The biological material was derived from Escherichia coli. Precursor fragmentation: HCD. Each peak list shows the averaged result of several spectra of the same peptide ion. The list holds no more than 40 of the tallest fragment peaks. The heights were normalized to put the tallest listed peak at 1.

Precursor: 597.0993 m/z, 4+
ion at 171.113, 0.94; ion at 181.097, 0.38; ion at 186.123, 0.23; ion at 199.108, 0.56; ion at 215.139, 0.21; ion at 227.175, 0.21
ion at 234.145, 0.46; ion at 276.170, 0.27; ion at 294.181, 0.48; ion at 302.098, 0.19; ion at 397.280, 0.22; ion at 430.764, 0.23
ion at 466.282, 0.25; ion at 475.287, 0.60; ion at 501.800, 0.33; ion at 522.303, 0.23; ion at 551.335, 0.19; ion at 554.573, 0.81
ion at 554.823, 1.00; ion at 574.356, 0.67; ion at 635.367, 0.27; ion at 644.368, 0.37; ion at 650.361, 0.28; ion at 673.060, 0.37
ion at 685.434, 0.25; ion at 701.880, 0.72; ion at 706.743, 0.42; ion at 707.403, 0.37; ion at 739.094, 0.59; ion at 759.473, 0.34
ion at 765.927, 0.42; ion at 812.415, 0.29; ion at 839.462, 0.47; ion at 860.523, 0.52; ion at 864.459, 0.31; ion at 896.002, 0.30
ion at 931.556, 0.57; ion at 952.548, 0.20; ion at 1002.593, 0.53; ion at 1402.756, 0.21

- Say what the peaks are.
  234.15  y2 +SK
475.29  y5 +GAL
574.36  y6 +V
1402.76  y14
701.88  y14(2+)
765.93  y15(2+) +K
839.46  y16(2+) +F
896.00  y17(2+) +L
952.55  y18(2+) +L
635.37  y18(3+)
673.06  y19(3+) +L
706.74  y20(3+) +T
739.09  y21(3+) +P
554.57  y21(4+)
171.11  b2 +GI
181.10  internal PT-H2O
199.11  internal PT
215.14  internal TL
227.18  internal LL
276.17  internal FK
685.43  internal PTLLLF
554.82  y21(4+) iso1

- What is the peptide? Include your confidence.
  GIPTLLLFKNGEVAATK[+58.0055]VGALSK
Reliability: very high, 99%